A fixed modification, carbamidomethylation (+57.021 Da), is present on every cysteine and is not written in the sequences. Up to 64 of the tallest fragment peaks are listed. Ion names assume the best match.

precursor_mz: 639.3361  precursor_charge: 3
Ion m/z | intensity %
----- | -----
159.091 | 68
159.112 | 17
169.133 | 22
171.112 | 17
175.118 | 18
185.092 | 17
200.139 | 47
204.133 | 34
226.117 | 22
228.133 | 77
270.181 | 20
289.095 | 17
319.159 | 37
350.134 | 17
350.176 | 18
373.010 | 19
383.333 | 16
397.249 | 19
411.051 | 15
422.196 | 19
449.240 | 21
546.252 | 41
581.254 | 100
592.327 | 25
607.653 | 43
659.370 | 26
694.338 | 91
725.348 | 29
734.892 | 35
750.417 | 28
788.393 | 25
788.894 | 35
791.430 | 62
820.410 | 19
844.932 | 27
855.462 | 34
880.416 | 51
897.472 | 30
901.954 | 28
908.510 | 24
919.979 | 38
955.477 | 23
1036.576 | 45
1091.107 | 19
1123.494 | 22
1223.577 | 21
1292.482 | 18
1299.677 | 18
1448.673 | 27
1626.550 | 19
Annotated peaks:
ion	m/z
y2 +GK	204.133
y3 +D	319.159
y5 +FD	581.254
y6 +I	694.338
y7 +W	880.416
y9 +DQ	1123.494
y13 2+	788.393
y14 2+ +I	844.932
y15 2+ +N	901.954
b2 +IN	228.133
b7 2+	397.249
b8 +D	908.510
b9 +Q	1036.576
b11-H2O 2+	659.370
a2	200.139
internal PQ	226.117
Imm-W	159.091
y13 2+ isotope	788.894
Proposed peptides:
- INIKPQVDQWIFDDGK 99%
Modified residues: none
Chemical formula: C88H134N22O26
Calculated mass: 1914.9840 Da
Explained intensity: 50%
Bonds covered: 10 of 15
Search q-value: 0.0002
Protein's organism: Mycolicibacterium smegmatis
Residues the ladder does not order: K4-V7, F12-D13, G15-K16

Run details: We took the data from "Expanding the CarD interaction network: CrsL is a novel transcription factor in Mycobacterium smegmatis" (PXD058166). Sample from Mycolicibacterium smegmatis. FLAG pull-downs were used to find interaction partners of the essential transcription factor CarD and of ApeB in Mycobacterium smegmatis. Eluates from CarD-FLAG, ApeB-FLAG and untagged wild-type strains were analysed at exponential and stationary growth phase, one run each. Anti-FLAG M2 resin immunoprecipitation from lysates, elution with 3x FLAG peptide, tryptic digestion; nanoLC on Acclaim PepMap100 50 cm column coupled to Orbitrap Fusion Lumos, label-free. Sample details: material: cells; genotype: CarD-FLAG; treatment: anhydrotetracycline induction; dose: 1 ng/mL anhydrotetracycline; time: exponential phase (6 h); medium: Middlebrook 7H9 with 0.2% glycerol and 0.05% Tween 80; extract: anti-FLAG immunoprecipitation eluate. enzyme=trypsin. MS/MS on Orbitrap Fusion Lumos, fragmentation by HCD.